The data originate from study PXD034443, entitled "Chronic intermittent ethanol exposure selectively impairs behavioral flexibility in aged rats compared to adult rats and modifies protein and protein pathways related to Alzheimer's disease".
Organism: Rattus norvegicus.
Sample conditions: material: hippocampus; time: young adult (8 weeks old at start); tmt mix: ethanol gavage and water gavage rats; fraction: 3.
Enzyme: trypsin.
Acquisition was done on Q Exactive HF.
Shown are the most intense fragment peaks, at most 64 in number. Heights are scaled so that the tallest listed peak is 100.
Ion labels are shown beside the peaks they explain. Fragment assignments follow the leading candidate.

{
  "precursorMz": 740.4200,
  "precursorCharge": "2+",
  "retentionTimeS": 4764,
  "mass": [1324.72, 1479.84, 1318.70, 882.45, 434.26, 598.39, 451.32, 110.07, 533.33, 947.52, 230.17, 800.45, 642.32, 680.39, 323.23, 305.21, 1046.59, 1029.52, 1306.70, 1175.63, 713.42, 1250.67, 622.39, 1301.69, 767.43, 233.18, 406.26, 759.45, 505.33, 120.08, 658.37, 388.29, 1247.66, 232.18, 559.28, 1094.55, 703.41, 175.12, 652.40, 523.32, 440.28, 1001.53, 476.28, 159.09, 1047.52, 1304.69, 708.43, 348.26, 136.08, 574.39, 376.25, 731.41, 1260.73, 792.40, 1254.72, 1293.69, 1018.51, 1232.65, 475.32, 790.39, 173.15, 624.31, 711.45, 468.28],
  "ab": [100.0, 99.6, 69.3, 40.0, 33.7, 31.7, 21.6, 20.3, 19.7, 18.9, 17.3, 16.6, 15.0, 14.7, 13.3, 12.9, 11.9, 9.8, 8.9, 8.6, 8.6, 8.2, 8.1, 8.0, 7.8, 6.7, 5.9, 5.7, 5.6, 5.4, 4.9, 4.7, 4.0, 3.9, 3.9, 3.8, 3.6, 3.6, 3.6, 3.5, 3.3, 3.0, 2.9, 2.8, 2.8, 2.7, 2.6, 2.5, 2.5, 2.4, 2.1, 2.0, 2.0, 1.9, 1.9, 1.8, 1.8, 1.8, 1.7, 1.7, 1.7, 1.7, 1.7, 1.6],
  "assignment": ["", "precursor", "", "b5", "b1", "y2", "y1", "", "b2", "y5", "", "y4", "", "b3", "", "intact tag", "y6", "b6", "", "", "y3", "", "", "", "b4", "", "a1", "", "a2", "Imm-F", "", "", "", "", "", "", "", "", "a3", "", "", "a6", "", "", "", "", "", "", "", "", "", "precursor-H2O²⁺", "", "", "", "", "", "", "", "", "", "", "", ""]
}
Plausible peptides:
1. [+304.2071]-EVFSDFK[+304.2071] - confident
Formula: C57[13C]14H108N10[15N]4O19; Theoretical neutral mass: 1478.8266 Da; Mass error: -0.8 ppm; Explained intensity: 50%; Backbone bonds with an ion: 6 of 6; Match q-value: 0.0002; Measured neutral mass: 1478.825 Da; Order taken from the database: none